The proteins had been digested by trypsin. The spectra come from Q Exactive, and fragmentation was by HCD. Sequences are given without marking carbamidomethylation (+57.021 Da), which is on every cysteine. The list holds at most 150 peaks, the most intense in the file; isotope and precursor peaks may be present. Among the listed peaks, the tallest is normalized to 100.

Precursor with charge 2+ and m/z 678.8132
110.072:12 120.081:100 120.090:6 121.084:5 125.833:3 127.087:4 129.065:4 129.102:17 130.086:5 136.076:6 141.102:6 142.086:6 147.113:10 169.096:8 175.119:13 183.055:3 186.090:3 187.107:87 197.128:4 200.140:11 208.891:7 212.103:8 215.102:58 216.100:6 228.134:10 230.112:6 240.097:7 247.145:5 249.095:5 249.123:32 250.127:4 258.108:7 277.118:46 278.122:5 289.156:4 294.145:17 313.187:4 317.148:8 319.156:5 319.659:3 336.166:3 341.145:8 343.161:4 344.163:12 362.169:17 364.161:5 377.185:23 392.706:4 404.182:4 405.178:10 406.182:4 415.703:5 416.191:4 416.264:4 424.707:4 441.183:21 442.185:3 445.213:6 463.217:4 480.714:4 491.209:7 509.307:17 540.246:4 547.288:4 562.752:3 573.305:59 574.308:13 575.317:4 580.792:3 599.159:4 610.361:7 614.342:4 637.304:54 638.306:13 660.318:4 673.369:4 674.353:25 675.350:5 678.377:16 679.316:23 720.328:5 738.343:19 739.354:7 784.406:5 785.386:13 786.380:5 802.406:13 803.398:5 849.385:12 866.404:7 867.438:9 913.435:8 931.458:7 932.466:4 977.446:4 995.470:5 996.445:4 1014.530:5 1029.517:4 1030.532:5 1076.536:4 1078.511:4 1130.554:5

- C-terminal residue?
  Lysine, i.e. K.

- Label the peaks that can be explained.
  - 147.11: y1+ +K
- 294.15: y2+ +M[+15.9949]
- 441.18: y3+ +M[+15.9949]
- 540.25: y4+ +V
- 637.30: y5+ +P
- 319.16: y5++
- 738.34: y6+ +T
- 866.40: y7+ +Q
- 995.47: y8+ +E
- 215.10: b2+ +DV
- 362.17: b3+ +F
- 491.21: b4+ +E
- 720.33: b6+ +QT
- 129.10: y1-H2O+
- 130.09: y1-NH3+
- 277.12: y2-NH3+
- 377.19: y3-CH4SO+
- 573.31: y5-CH4SO+
- 674.35: y6-CH4SO+
- 802.41: y7-CH4SO+
- 849.39: y7-NH3+
- 424.71: y7-H2O++
- 931.46: y8-CH4SO+
- 977.45: y8-H2O+
- 562.75: y9-H2O++
- 344.16: b3-H2O+
- 187.11: a2+
- 463.22: a4+
- 197.13: internal PV
- 212.10: internal QT-H2O
- 230.11: internal QT
- 240.10: internal EQ-H2O
- 247.15: internal VF
- 258.11: internal EQ
- 405.18: internal FEQ
- 445.21: internal TPVM[+15.9949]
- 120.08: immonium F
- 121.08: immonium F isotope
- 278.12: y2-NH3+ isotope
- 319.66: y5++ isotope
- 406.18: internal FEQ isotope
- 442.19: y3+ isotope
- 574.31: y5-CH4SO+ isotope
- 575.32: y5-CH4SO+ 2nd isotope
- 638.31: y5+ isotope
- 932.47: y8-CH4SO+ isotope

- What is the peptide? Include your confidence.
  1. DVFEQTPVM[+15.9949]M[+15.9949]K, almost certain, 99%

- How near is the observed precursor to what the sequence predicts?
  Compared with the calculated m/z (678.8123), the error amounts to +1.3 ppm.